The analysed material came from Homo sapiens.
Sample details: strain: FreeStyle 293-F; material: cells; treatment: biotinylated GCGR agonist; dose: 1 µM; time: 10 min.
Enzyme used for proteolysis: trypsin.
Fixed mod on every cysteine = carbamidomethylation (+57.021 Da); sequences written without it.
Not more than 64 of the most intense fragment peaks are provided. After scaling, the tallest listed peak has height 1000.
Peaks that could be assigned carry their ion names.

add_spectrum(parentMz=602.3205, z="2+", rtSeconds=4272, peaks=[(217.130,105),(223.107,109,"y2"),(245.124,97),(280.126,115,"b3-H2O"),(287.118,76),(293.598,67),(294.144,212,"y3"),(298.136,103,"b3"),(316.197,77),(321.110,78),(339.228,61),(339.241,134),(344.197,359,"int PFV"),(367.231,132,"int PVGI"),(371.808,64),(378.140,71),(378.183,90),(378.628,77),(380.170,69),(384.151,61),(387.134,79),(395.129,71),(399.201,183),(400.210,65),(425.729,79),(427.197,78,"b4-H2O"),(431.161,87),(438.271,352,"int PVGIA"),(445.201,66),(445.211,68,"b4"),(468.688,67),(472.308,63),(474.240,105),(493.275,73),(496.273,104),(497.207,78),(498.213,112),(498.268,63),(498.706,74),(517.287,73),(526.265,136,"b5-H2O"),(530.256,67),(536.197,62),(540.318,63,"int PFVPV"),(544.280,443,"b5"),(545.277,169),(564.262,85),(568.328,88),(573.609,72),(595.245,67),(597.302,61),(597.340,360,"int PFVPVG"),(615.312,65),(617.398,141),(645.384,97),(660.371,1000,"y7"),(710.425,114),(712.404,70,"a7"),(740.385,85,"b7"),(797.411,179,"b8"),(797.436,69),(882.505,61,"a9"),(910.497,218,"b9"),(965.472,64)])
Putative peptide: EAPFVPVGIAGF
Confidence in the match: confident, 99%
Formula: C59H86N12O15
Calculated monoisotopic mass: 1202.6336 Da
Precursor error: -5.9 ppm
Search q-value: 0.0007
Source protein: HIG1 domain family member 1A, mitochondrial (HIGD1A, Q9Y241)
Protein's organism: Homo sapiens
Observed mass: 1202.626 Da
Cleavage: one end was not made by the enzyme
Residues the ladder does not order: E1-P3, P6-V7, G11-F12